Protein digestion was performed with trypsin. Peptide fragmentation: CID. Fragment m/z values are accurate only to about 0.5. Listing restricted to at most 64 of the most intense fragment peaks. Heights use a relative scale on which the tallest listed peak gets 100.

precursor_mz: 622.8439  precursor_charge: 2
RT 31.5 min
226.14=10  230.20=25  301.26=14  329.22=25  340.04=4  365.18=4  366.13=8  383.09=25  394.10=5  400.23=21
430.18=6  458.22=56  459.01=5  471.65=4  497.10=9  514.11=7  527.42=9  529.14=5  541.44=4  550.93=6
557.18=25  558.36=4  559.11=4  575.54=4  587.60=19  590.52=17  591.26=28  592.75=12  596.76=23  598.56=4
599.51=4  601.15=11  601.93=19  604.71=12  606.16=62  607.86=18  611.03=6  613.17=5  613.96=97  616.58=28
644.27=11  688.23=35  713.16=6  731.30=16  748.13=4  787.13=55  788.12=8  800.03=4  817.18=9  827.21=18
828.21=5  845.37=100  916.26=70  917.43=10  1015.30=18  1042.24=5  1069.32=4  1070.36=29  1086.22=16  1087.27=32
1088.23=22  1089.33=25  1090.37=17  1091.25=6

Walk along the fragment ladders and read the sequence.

Neutral precursor mass: 1243.673 Da, from m/z 622.8439 at charge 2+.

y series | from C-terminus | start H2O + H+ (19.018):
y(n) 400.23: +381.21 = a stretch of undetermined residues
y(n) 514.11: +113.88 = N
y(n) 601.15: +87.04 = S
y(n) 688.23: +87.08 = S
y(n) 787.13: +98.90 = V
y(n) 916.26: +129.13 = E
From the end of the y ladder to the whole peptide (MH+): 328.42 = V with the terminal +229.16

b ladder as read from the N-terminus, with a proton (1.007) as the base:
b1 329.22: +328.21 = V with the terminal +229.16
b2 458.22: +129.00 = E
b3 557.18: +98.96 = V
b4 644.27: +87.09 = S
b5 731.30: +87.03 = S
b6 845.37: +114.07 = N
b8 1070.36: +224.99 = possibly P + Q (order not shown)
Difference between MH+ less water and the last b ion: 156.31 = R

Result: (tmt)-VEVSSN[gap 224.99]R, incomplete where a mass is shown.

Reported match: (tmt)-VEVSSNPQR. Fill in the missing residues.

The gap of 224.99 is PQ, calculated 225.111.
The whole peptide comes to 1243.672 Da, against 1243.673 measured.

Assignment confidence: 0.99
Fragment matches: a1 or y5 2+ at 301.26 | b1 at 329.22 | y3-NH3 at 383.09 | y7 2+ at 394.10 | y3 at 400.23 | a2 at 430.18 | b2 at 458.22 | y4-NH3 at 497.10 | y4 at 514.11 | a3 at 529.14 | b3 at 557.18 | b3 M+1 at 558.36 | y5 at 601.15 | prec-H2O 2+ at 613.96 | b4 at 644.27 | y6 at 688.23 | b5-H2O at 713.16 | b5 at 731.30 | y7 at 787.13 | y7 M+1 at 788.12 | b6-H2O at 827.21 | b6 at 845.37 | y8 at 916.26 | y8 M+1 at 917.43 | b8 at 1070.36